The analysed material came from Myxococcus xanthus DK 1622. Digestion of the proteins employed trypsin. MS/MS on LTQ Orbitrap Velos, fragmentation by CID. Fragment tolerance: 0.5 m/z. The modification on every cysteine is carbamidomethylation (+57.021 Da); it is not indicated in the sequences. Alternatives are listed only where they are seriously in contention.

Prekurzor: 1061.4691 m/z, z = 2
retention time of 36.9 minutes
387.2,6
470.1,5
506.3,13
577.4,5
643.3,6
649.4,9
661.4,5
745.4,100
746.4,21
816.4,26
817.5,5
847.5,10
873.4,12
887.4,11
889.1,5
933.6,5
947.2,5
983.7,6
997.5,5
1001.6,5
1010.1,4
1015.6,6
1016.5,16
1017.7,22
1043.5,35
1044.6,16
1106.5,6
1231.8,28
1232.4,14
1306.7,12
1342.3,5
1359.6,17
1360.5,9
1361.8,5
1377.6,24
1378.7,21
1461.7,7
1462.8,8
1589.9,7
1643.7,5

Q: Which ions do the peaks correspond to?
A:
y3-H2O 387.2
y4 506.3
y5 577.4
b8-H2O 643.3
b8 661.4
y7 745.4
y7 iso1 746.4
y8 816.4
y8 iso1 817.5
b10-H2O 873.4
y9 887.4
y19^2+ 947.2
y10 1016.5
b12 1106.5
y12 1231.8
b14 1306.7
b15-H2O 1359.6
b15 1377.6
b15 iso1 1378.7
y14 1461.7
y16 1589.9

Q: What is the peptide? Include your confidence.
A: TGAESSGATESQEAAPAATEEK (very high)

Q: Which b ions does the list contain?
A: b8, b12, b14 and b15.

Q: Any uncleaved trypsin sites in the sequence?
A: None present.

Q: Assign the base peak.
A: At m/z 745.4 the ion is y7, which denotes the last 7 residues (PAATEEK), charge 1+.